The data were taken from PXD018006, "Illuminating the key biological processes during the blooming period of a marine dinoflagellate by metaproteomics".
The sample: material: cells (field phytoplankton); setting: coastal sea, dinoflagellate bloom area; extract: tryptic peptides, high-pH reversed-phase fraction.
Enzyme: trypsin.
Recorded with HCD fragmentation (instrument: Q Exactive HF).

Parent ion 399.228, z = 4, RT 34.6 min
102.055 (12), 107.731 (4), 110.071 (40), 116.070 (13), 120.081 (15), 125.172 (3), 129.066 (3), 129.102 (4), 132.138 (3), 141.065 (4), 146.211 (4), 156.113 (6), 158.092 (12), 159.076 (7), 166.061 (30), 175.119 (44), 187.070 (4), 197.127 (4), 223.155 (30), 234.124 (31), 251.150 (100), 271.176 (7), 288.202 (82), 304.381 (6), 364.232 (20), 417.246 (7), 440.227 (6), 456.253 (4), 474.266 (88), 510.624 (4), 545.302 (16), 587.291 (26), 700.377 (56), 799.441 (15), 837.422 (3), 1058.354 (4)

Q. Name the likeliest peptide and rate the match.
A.
1. LHLFARPDVAGELR | 99%

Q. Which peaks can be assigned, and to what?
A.
mz,ion
102.055,immonium E
110.071,immonium H
120.081,immonium F
129.066,internal AG
158.092,y1-NH3
159.076,internal GE-CO
175.119,y1
187.070,internal GE
223.155,a2
251.150,b2
271.176,y2-NH3
288.202,y2
364.232,b3
417.246,y3
440.227,internal ARPD
456.253,y4-H2O
474.266,y4
545.302,y5